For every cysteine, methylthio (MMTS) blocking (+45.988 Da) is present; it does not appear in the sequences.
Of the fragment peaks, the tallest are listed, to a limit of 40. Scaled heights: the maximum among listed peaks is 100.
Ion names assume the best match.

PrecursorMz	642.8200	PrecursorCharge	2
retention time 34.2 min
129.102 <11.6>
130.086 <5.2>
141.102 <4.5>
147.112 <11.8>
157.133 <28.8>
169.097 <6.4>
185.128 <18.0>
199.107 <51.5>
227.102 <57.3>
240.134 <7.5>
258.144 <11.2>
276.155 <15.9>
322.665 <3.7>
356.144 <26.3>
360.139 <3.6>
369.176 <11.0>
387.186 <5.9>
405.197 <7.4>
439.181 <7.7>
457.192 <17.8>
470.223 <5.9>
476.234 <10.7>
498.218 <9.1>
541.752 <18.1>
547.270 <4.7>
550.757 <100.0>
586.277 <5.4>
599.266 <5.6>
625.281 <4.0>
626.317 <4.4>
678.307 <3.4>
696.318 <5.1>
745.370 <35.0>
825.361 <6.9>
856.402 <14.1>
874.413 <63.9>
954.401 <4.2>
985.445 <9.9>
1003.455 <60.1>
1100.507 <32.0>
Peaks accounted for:
mz,ion
147.112,y1
276.155,y2
405.197,y3
476.234,y4
547.270,y5
322.665,y6 2+
745.370,y7
874.413,y8
1003.455,y9
1100.507,y10
550.757,y10 2+
586.277,y11 2+
185.128,b2
129.102,y1-H2O
130.086,y1-NH3
258.144,y2-H2O
387.186,y3-H2O
626.317,y6-H2O
856.402,y8-H2O
985.445,y9-H2O
541.752,y10-H2O 2+
157.133,a2
141.102,internal AP-CO
169.097,internal AP
199.107,internal TP
227.102,internal PE
240.134,internal PAA
356.144,internal PEE
360.139,internal EET
369.176,internal PAAE
457.192,internal PEET
498.218,internal PAAEE
625.281,internal PEETPA
Best hit: IAPEETPAAEEK
Probability: 99%
Modified residues: none
Theoretical neutral mass: 1283.6245 Da
Error: +0.7 ppm
Bonds covered: 11 of 11
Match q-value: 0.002
Neutral mass: 1283.625 Da
Stretches of unproven order: none

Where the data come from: Derived from Marchantia polymorpha. Protein cleavage by trypsin. Fragmentation: HCD; instrument: Orbitrap Exploris 480.